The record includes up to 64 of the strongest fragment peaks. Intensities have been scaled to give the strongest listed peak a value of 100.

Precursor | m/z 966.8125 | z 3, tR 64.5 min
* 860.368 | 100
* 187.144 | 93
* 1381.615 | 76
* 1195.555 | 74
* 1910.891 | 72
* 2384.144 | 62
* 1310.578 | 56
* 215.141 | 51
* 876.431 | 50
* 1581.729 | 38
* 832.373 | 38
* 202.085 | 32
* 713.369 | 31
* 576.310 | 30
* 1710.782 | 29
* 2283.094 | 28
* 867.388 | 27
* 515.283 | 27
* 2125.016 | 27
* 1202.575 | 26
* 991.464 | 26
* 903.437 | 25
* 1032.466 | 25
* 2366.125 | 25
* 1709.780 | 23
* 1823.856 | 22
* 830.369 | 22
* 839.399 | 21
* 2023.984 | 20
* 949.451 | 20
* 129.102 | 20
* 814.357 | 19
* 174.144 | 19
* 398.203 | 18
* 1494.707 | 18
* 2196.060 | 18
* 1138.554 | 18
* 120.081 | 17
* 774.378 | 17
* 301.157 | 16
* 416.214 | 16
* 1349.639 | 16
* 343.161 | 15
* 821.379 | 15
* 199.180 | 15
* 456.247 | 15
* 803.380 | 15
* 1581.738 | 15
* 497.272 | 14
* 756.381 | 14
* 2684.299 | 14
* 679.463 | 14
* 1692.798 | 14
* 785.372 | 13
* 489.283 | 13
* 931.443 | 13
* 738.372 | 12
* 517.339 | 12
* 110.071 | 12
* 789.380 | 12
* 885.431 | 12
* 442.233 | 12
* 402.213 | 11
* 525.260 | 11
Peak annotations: 489.283 y4, 576.310 y5, 713.369 y6, 876.431 y7, 991.464 y8, 1195.555 y10, 1310.578 y11, 1381.615 y12, 1494.707 y13, 1581.729 y14, 2283.094 y21, 2384.144 y22, 2684.299 y25, 215.141 b2, 416.214 b4, 515.283 b5, 2366.125 y22-H2O, 398.203 b4-H2O, 497.272 b5-H2O, 187.144 a2, 110.071 imm H, 120.081 imm F
Sequence: TLSNVTTATISIDSLADGFDYHSSINR
Assignment confidence: secure
Competing matches: none
PTMs: none | Molecular formula: C124H196N34O46 | Matched intensity: 46% | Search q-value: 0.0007 | Residues whose order the peaks leave open: T1-L2, S3-N4, T7-D13, G18-F19, S24-R27

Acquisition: Digestion: trypsin.